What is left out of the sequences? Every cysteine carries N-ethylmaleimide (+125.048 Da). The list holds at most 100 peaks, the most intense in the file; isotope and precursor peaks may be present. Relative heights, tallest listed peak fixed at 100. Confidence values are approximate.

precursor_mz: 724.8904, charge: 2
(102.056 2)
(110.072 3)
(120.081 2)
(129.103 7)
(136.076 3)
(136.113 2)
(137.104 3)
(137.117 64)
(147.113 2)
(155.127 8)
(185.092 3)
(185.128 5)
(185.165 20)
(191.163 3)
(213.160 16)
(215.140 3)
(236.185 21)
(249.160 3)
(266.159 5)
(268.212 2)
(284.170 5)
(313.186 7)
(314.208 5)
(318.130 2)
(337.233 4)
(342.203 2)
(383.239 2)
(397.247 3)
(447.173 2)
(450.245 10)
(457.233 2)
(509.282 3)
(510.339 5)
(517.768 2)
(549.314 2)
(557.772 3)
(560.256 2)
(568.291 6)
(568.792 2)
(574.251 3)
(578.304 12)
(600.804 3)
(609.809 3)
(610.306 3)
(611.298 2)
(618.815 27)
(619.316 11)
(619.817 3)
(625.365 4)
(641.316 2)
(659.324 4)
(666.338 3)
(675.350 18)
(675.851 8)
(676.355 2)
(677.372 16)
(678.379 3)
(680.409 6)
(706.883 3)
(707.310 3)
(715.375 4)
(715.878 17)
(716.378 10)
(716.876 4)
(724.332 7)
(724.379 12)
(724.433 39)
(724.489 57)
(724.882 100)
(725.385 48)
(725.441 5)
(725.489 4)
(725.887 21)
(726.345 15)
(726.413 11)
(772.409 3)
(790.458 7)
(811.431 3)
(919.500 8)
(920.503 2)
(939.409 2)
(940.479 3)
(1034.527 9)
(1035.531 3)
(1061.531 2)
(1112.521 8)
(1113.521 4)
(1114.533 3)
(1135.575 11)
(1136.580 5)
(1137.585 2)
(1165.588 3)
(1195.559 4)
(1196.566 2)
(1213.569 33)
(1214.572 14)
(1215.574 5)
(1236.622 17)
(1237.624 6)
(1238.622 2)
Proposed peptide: VLTTDEIVQHQR[Label:13C(6)15N(4)] - 0.99
PTMs: a heavy SILAC label on R12; Formula: C55[13C]6H103N15[15N]4O21; Calculated monoisotopic mass: 1447.7659 Da; Mass error: +0.3 ppm; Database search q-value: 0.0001; Order not shown by the fragments: V1-L2
Fragment ions:
mz,ion
618.815,y10(2+)
185.165,a2
1236.622,y10
213.160,b2
677.372,y5
578.304,y4
619.316,y10(2+) 13C
1135.575,y9
450.245,y3
1034.527,y8
919.500,y7
790.458,y6
313.186,y2
1237.624,y10 13C
568.291,y9(2+)
185.128,y1
1136.580,y9 13C
314.208,b3
659.324,b6
678.379,y5 13C
609.809,y10-H2O(2+)
1035.531,y8 13C
619.817,y10(2+) 13C2
215.140,internal LT
610.306,y10-H2O(2+) 13C
110.072,H immonium
397.247,b4-H2O
772.409,b7
920.503,y7 13C
568.792,y9(2+) 13C
1238.622,y10 13C2
342.203,internal EIV
517.768,y8(2+)
102.056,E immonium
641.316,b6-H2O
1137.585,y9 13C2
318.130,internal TTD
447.173,internal TTDE
457.233,internal DEIV

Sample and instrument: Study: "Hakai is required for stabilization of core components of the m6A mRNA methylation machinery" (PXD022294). Taxonomy: Drosophila melanogaster. Recorded for this sample: strain: S2R+; material: cells; silac mix: Hakai knockdown (heavy) vs lacZ control knockdown (light), forward. Cleavage enzyme: trypsin. Acquired on Q Exactive Plus with HCD.